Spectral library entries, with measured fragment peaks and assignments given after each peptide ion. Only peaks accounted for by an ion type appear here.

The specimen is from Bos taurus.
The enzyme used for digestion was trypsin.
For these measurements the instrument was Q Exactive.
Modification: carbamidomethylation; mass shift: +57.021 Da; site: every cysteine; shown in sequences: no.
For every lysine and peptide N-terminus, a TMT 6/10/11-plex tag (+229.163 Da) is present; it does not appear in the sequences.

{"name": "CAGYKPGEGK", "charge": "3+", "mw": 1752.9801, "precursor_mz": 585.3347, "ms2": [[102.055, 62, "imm E"], [133.043, 34, "imm C(cam)"], [136.076, 44, "imm Y"], [230.170, 999, "intact tag"], [358.267, 31, "y1-H2O+"], [362.207, 62, "a1+"], [376.276, 212, "y1+"], [390.201, 131, "b1+"], [433.244, 21, "a2+"], [433.297, 130, "y2+"], [461.236, 53, "b2+"], [518.258, 68, "b3+"], [519.794, 147, "b5++"], [537.338, 26, "y6++"], [562.338, 25, "y3+"], [619.364, 39, "y4+"], [647.382, 70, "y8++"], [653.328, 43, "a4+"], [661.351, 48, "b8++"], [681.323, 68, "b4+"], [682.901, 57, "y9++"], [716.414, 397, "y5+"], [1038.575, 20, "b5+"]]}
How sure: 0.99

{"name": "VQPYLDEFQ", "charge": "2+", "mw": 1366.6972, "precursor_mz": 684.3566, "ms2": [[101.071, 68, "imm Q"], [102.055, 108, "imm E"], [120.081, 926, "imm F"], [136.076, 214, "imm Y"], [147.076, 644, "y1+"], [230.170, 999, "intact tag"], [276.135, 16, "y2-H2O+"], [277.118, 69, "y2-NH3+"], [294.144, 184, "y2+"], [301.243, 115, "a1+"], [329.238, 249, "b1+"], [358.161, 26, "int. LDE"], [429.302, 64, "a2+"], [457.296, 685, "b2+"], [489.232, 55, "int. PYLD"], [554.346, 36, "b3+"], [689.419, 100, "a4+"], [717.413, 209, "b4+"], [802.502, 29, "a5+"], [830.496, 82, "b5+"], [945.522, 269, "b6+"], [1046.569, 60, "a7+"], [1074.566, 193, "b7+"], [1193.642, 24, "a8+"], [1221.633, 28, "b8+"]]}
How sure: 0.99

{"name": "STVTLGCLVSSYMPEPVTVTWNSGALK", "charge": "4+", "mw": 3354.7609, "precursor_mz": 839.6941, "ms2": [[102.055, 148, "imm E"], [104.053, 113, "imm M"], [133.043, 266, "imm C(cam)"], [136.076, 882, "imm Y"], [159.091, 697, "imm W"], [216.098, 95, "int. SGA"], [230.170, 820, "intact tag"], [280.165, 291, "int. PVT-H2O"], [298.176, 201, "int. PVT"], [324.154, 115, "int. PEP"], [326.170, 96, "int. EPV"], [376.275, 999, "y1+"], [397.244, 82, "int. PVTV"], [423.224, 147, "int. PEPV"], [489.362, 321, "y2+"], [517.320, 168, "b3+"], [560.397, 120, "y3+"], [600.351, 114, "b4-H2O+"], [617.420, 291, "y4+"], [618.359, 239, "b4+"], [704.451, 327, "y5+"], [731.453, 171, "b5+"], [788.471, 272, "b6+"], [818.491, 337, "y6+"], [920.510, 94, "a7+"], [948.500, 432, "b7+"], [1004.576, 183, "y7+"], [1033.588, 88, "a8+"], [1061.585, 278, "b8+"], [1105.620, 213, "y8+"], [1160.658, 81, "b9+"], [1204.690, 86, "y9+"], [1305.741, 100, "y10+"], [1316.711, 76, "b11-H2O+"]]}
How sure: 0.99

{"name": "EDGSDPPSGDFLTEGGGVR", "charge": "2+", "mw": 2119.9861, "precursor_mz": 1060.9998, "ms2": [[112.087, 11, "imm R-NH3"], [120.081, 36, "imm F"], [158.093, 25, "y1-NH3+"], [175.119, 100, "y1+"], [230.170, 228, "intact tag"], [257.160, 10, "y2-NH3+"], [271.141, 10, "int. GGGV"], [331.217, 61, "a1+"], [357.140, 20, "int. GSDP"], [359.212, 94, "b1+"], [388.231, 11, "y4+"], [428.224, 17, "y5-NH3+"], [445.251, 137, "y5+"], [454.193, 45, "int. PPSGD"], [474.239, 217, "b2+"], [531.262, 32, "b3+"], [574.293, 21, "y6+"], [590.296, 39, "a4+"], [601.260, 13, "int. PPSGDF"], [618.292, 59, "b4+"], [675.340, 29, "y7+"], [694.839, 22, "y14++"], [715.308, 49, "b5-H2O+"], [733.319, 999, "b5+"], [788.426, 15, "y8+"], [830.370, 22, "b6+"], [935.493, 183, "y9+"], [1033.495, 13, "y10-NH3+"], [1051.985, 19, "p-H2O++"], [1052.493, 28, "p-NH3++"], [1107.542, 15, "y11+"], [1186.515, 35, "b10+"], [1194.568, 25, "y12+"], [1291.624, 44, "y13+"], [1370.666, 45, "y14-H2O+"], [1371.661, 55, "y14-NH3+"], [1388.681, 645, "y14+"]]}
How sure: 0.99